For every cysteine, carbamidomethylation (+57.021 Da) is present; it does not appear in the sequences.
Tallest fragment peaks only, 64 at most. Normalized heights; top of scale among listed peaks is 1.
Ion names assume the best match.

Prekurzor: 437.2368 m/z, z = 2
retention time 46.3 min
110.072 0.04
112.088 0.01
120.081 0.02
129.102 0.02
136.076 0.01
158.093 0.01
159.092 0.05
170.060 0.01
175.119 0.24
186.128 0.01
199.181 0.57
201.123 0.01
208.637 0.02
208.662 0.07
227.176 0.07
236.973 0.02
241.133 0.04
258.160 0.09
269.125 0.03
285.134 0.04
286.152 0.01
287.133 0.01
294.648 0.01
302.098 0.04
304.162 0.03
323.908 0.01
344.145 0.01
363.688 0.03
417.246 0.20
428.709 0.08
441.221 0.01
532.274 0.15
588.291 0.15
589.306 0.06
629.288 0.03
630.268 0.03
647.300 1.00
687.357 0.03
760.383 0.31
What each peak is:
175.119 y1
304.162 y2
417.246 y3
532.274 y4
647.300 y5
760.383 y6
227.176 b2
158.093 y1-NH3
286.152 y2-H2O
287.133 y2-NH3
629.288 y5-H2O
630.268 y5-NH3
199.181 a2
344.145 int(LDD)
112.088 immonium R-NH3
Best match: ILDDLER
How sure: 0.35
Alternative assignments: ILDDIER - 0.35; IIDDLER - 0.25
I/L variants: identical fragment masses.
Precursor neutral mass: 872.459 Da

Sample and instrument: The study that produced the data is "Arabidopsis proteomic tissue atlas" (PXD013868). Species of origin: Arabidopsis thaliana. Atlas of the proteome and phosphoproteome of 30 tissues of Arabidopsis thaliana Col-0, with protein complex profiling by size-exclusion chromatography in leaf, flower and root, and a seed protein chase experiment with cycloheximide or MG132 over 8 to 24 h. Each sample was deeply fractionated offline, so runs are fractions of samples. The sample: strain: Columbia-0; genotype: wild type. The sample was digested using trypsin. Spectra were recorded on Q Exactive HF using HCD fragmentation.